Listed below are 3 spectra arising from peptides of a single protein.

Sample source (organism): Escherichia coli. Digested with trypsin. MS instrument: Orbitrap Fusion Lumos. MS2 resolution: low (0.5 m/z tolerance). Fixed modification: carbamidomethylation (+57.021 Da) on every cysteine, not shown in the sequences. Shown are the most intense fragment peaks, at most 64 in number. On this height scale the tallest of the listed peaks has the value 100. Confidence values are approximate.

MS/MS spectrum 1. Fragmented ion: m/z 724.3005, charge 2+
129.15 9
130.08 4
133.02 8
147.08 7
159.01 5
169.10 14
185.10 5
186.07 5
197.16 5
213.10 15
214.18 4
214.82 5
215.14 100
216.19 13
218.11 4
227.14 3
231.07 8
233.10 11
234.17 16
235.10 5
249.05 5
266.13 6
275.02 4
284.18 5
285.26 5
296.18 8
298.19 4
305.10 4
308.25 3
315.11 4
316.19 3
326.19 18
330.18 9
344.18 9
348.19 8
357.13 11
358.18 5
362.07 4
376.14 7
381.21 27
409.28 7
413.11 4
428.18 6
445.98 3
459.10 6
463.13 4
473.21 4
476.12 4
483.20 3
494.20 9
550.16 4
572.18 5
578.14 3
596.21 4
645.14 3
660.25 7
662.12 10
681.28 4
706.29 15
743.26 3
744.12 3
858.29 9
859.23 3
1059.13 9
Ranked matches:
1. ASGCPVCGGSNADPV (99%)
Ion assignments: 215.14 -> y2, 330.18 -> y3, 159.01 -> b2, 376.14 -> b4, 473.21 -> b5, 572.18 -> b6, 197.16 -> y2-H2O, 858.29 -> y9-H2O, 348.19 -> a4, 859.23 -> y9-H2O+i

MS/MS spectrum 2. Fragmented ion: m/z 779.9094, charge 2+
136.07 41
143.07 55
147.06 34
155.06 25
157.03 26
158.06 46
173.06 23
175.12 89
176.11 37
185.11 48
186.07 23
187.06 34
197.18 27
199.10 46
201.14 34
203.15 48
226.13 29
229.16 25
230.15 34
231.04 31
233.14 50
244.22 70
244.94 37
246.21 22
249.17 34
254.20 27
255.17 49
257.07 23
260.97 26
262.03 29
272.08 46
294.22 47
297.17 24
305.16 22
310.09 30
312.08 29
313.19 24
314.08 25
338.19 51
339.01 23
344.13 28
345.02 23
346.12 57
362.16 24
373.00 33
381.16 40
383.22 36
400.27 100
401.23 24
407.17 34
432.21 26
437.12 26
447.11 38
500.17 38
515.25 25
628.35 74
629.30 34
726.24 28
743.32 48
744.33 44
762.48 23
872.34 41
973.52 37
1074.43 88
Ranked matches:
1. (-17.03)-QILFTTEDIDRPK (99%)
Ion assignments: 147.06 -> y1, 244.22 -> y2, 400.27 -> y3, 515.25 -> y4, 628.35 -> y5, 743.32 -> y6, 872.34 -> y7, 973.52 -> y8, 1074.43 -> y9, 338.19 -> b3, 226.13 -> y2-H2O, 197.18 -> a2, 310.09 -> a3, 401.23 -> y3+i, 629.30 -> y5+i

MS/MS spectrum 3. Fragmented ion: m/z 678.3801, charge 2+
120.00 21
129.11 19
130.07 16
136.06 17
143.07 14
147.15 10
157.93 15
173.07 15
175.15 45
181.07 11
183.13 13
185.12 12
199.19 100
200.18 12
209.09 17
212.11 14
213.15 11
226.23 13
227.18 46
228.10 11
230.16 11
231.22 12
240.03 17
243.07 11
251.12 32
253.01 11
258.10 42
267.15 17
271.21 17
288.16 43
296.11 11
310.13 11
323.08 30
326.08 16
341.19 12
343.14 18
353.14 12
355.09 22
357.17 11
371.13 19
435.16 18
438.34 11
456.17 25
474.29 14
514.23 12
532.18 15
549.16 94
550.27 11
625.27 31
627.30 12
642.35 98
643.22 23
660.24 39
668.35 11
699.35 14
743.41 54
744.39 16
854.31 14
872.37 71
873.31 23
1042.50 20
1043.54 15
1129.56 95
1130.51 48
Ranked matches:
1. LLSGIETPAGELR (99%)
Ion assignments: 175.15 -> y1, 288.16 -> y2, 474.29 -> y4, 642.35 -> y6, 743.41 -> y7, 872.37 -> y8, 1042.50 -> y10, 1129.56 -> y11, 227.18 -> b2, 371.13 -> b4, 625.27 -> y6-NH3, 209.09 -> b2-H2O, 296.11 -> b3-H2O, 353.14 -> b4-H2O, 199.19 -> a2, 343.14 -> a4, 643.22 -> y6+i, 744.39 -> y7+i, 873.31 -> y8+i, 1043.54 -> y10+i, 1130.51 -> y11+i

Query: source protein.
Sulfur carrier protein ThiS adenylyltransferase (thiF, P30138).

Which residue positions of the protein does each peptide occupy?
QILFTTEDIDRPK (71-83), LLSGIETPAGELR (208-220), ASGCPVCGGSNADPV (237-251).

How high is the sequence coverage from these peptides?
41 out of 251 residues (16%).